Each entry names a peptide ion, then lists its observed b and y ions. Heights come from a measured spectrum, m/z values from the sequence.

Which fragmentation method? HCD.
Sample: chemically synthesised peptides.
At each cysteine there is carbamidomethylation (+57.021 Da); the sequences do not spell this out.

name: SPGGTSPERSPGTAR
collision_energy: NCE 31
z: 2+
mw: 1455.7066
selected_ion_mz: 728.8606
mz_array: [175.12,185.09,372.71,485.76,487.21,501.28,529.27,588.31,636.82,685.34,713.31,744.41,869.41,956.44,1282.60]
intensity_array: [1.00,0.08,0.15,0.11,0.13,0.39,0.11,0.47,0.87,0.23,0.32,0.50,0.17,0.16,0.53]
assignment: ["y1","b2","y7++","y9++","b6","y5","y10++","y6","y13++","y14++","b8","y7","b9","b10","b14"]

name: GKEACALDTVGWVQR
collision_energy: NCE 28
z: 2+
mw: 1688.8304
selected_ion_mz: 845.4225
mz_array: [175.12,186.12,303.18,315.17,386.20,402.25,546.23,588.33,617.27,645.35,730.36,744.42,960.49,1045.50,1073.57,1144.61,1288.60,1304.64,1375.68,1387.67,1504.72]
intensity_array: [0.33,0.50,0.33,0.33,0.33,0.33,0.33,0.17,0.17,1.00,0.50,0.33,0.83,0.33,0.83,0.83,0.17,0.50,0.50,0.17,0.33]
assignment: ["y1","b2","y2","b3","b4","y3","b5","y4","b6","y5","b7","y6","y8","b10","y9","y10","b12","y11","y12","b13","y13"]

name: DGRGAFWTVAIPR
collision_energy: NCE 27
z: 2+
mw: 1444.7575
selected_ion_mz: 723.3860
mz_array: [175.12,272.17,329.16,446.21,456.29,495.74,656.41,665.87,842.49,989.56,1061.52,1117.62,1174.60]
intensity_array: [0.03,0.06,0.05,0.02,0.03,0.03,0.03,1.00,0.05,0.03,0.03,0.07,0.07]
assignment: ["y1","y2","b3","b8++","y4","b9++","y6","y12++","y7","y8","b10","y10","b11"]

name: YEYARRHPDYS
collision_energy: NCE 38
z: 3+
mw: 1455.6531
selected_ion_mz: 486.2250
mz_array: [106.05,269.11,293.11,384.14,420.21,465.73,481.19,488.74,501.25,537.27,582.78,594.78,618.25,647.30,774.35,839.42]
intensity_array: [0.34,0.19,0.21,0.01,0.10,0.03,0.16,0.07,0.07,0.05,0.75,1.00,0.03,0.72,0.02,0.04]
assignment: ["y1","y2","b2","y3","b6++","y7++","y4","b7++","y8++","b8++","y9++","b9++","y5","y10++","y6","b6"]

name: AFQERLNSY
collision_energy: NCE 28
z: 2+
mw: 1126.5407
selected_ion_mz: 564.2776
mz_array: [182.08,219.11,269.11,347.17,383.16,430.22,455.22,473.74,476.21,496.24,528.76,632.32,652.34,745.40,781.38,859.44,909.44,946.47,1056.51]
intensity_array: [0.30,0.28,0.37,0.08,0.02,0.02,0.12,0.07,0.01,0.01,0.06,0.13,0.12,0.15,0.49,0.42,1.00,0.19,0.04]
assignment: ["y1","b2","y2","b3","y3","b7++","y7++","b8++","b4","y4","y8++","b5","y5","b6","y6","b7","y7","b8","y8"]

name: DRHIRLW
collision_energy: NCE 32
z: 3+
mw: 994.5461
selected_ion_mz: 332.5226
mz_array: [205.10,272.14,318.18,339.69,409.19,474.28,522.28,587.37]
intensity_array: [0.48,1.00,0.15,0.63,0.70,0.65,0.19,0.64]
assignment: ["y1","b2","y2","b5++","b3","y3","b4","y4"]

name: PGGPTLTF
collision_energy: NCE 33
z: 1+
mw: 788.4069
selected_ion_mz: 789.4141
mz_array: [155.08,212.10,267.13,309.16,380.22,410.20,523.29,578.32,624.34,635.34]
intensity_array: [0.09,0.43,0.08,0.11,0.12,0.74,1.00,0.35,0.43,0.15]
assignment: ["b2","b3","y2","b4","y3","b5","b6","y5","b7","y6"]

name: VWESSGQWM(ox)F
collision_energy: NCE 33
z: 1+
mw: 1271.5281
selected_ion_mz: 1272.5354
mz_array: [286.15,313.12,415.20,499.20,502.23,646.28,771.31,774.34,960.42]
intensity_array: [0.83,0.75,0.45,1.00,0.14,0.15,0.13,0.50,0.44]
assignment: ["b2","y2","b3","y3","b4","b6","y6","b7","b8"]

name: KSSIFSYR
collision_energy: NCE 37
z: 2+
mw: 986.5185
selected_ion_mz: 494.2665
mz_array: [175.12,216.13,303.17,338.18,425.21,572.28,685.37,772.40,859.43]
intensity_array: [0.30,0.06,0.02,0.04,0.14,0.41,0.17,0.55,1.00]
assignment: ["y1","b2","b3","y2","y3","y4","y5","y6","y7"]

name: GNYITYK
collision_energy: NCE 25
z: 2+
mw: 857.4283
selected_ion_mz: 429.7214
mz_array: [147.11,172.07,262.66,310.18,335.14,344.19,401.21,411.22,524.31,687.37]
intensity_array: [0.27,0.42,0.01,0.25,0.14,0.09,0.03,1.00,0.37,0.48]
assignment: ["y1","b2","y4++","y2","b3","y5++","y6++","y3","y4","y5"]

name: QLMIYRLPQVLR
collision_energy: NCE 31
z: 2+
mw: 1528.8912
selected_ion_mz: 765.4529
mz_array: [175.12,242.15,288.20,373.19,387.27,486.27,522.82,572.32,579.36,612.38,621.85,644.88,649.34,701.42,725.47,805.44,918.52,1015.58,1044.63,1143.63,1242.70,1288.76,1355.79]
intensity_array: [1.00,0.42,0.07,0.37,0.06,0.14,0.06,0.08,0.08,0.52,0.06,0.11,0.03,0.05,0.35,0.16,0.16,0.03,0.04,0.11,0.15,0.03,0.45]
assignment: ["y1","b2","y2","b3","y3","b4","y8++","b9++","y9++","y5","b10++","y10++","b5","y11++","y6","b6","b7","b8","y8","b9","b10","y10","b11"]

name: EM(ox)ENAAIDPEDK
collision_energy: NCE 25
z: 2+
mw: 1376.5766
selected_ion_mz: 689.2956
mz_array: [147.11,262.14,277.09,391.18,406.13,488.24,520.17,591.21,603.26,624.77,662.24,716.35,775.33,787.38,858.42,890.36,972.46,1101.51]
intensity_array: [0.03,0.10,0.17,0.02,0.05,1.00,0.03,0.11,0.97,0.03,0.09,0.48,0.11,0.69,0.28,0.09,0.18,0.27]
assignment: ["y1","y2","b2","y3","b3","y4","b4","b5","y5","y11++","b6","y6","b7","y7","y8","b8","y9","y10"]